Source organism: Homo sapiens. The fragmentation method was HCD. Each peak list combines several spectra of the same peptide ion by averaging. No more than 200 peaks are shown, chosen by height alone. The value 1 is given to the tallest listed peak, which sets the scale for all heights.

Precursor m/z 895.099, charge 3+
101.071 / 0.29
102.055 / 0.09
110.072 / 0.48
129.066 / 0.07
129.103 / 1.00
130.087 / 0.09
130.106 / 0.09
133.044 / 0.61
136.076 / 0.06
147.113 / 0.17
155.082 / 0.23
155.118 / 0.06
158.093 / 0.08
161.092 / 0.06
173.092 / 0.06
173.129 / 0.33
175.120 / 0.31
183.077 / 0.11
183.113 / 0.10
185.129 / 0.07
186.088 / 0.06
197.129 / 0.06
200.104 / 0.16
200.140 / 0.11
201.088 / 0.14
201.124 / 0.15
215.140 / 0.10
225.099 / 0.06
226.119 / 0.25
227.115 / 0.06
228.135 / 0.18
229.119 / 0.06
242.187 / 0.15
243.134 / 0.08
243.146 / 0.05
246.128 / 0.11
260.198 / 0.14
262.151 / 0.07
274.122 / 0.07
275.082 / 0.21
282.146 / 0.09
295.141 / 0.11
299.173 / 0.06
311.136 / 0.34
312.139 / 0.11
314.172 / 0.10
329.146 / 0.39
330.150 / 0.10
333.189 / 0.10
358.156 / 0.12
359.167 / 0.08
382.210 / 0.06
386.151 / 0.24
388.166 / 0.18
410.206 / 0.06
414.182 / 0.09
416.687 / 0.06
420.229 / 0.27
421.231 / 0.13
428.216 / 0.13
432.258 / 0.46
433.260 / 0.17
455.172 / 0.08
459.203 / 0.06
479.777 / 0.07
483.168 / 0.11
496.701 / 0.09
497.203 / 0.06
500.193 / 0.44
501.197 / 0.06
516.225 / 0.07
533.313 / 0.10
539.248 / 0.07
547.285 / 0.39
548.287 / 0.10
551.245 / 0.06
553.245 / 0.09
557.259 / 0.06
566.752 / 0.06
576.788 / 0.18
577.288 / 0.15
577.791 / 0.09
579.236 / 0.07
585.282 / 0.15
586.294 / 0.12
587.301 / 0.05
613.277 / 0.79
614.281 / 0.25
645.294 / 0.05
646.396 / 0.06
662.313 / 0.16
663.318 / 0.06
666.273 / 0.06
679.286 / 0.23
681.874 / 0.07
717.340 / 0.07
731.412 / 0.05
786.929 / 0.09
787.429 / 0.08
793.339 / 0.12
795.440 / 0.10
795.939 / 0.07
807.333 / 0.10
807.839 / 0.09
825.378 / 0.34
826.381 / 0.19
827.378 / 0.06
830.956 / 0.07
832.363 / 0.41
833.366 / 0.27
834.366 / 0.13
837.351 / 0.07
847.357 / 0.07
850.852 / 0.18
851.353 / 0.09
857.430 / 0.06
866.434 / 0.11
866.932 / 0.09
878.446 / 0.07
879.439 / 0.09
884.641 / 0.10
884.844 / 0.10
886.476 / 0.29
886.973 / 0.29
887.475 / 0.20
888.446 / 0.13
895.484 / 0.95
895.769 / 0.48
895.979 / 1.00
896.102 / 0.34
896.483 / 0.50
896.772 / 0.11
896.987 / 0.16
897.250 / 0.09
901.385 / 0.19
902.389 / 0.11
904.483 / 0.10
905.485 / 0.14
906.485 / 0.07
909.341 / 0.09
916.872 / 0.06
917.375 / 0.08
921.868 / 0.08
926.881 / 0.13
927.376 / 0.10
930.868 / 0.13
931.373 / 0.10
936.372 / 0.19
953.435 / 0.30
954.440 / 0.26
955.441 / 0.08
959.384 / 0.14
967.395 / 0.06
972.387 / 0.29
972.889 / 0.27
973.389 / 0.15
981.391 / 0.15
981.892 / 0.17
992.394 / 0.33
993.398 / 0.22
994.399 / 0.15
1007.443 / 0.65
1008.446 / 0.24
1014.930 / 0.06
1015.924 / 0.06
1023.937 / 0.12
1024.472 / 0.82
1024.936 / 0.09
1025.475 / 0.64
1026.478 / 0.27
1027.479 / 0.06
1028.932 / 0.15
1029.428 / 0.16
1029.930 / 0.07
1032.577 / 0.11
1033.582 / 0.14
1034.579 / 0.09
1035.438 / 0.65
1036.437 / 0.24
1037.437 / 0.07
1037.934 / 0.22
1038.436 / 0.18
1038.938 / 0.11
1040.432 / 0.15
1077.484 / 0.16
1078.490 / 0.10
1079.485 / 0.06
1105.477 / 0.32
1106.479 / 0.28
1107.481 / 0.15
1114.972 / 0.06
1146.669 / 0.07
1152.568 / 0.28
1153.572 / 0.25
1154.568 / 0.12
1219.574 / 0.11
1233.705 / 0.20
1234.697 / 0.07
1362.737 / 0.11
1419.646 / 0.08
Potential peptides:
  SRDLNMDC[Carbamidomethyl]IIAEIKAQYDDVASR 0.99
Modified residues: carbamidomethylation on C8; Monoisotopic mass: 2682.2742 Da; Bond coverage: 16 of 22; Protein match: Keratin, type II cuticular Hb5 (KRT85, P78386); Organism: Homo sapiens; Residues the ladder does not order: S1-D3, L4-N5, I10-I13
Fragment assignments: 101.071 imm Q; 102.055 imm E; 133.044 imm C(cam); 136.076 imm Y; 158.093 y1-NH3; 175.120 y1; 227.115 b2-NH3; 262.151 y2; 314.172 IAE internal; 333.189 y3; 359.167 b3; 416.687 b7^2+; 432.258 y4; 433.260 y4 M+1; 496.701 b8^2+; 497.203 b8^2+ M+1; 547.285 y5; 548.287 y5 M+1; 553.245 b9^2+; 576.788 y10^2+; 577.288 y10^2+ M+1; 577.791 y10^2+ M+2; 586.294 b5; 587.301 b5 M+1; 662.313 y6; 663.318 y6 M+1; 717.340 b6; 825.378 y7; 826.381 y7 M+1; 827.378 y7 M+2; 832.363 b7; 833.366 b7 M+1; 834.366 b7 M+2; 953.435 y8; 954.440 y8 M+1; 955.441 y8 M+2; 992.394 b8; 993.398 b8 M+1; 994.399 b8 M+2; 1007.443 y9-NH3; 1008.446 y9-NH3 M+1; 1024.472 y9; 1025.475 y9 M+1; 1026.478 y9 M+2; 1027.479 y9 M+3; 1077.484 a9; 1078.490 a9 M+1; 1079.485 a9 M+2; 1105.477 b9; 1106.479 b9 M+1; 1107.481 b9 M+2; 1152.568 y10; 1153.572 y10 M+1; 1154.568 y10 M+2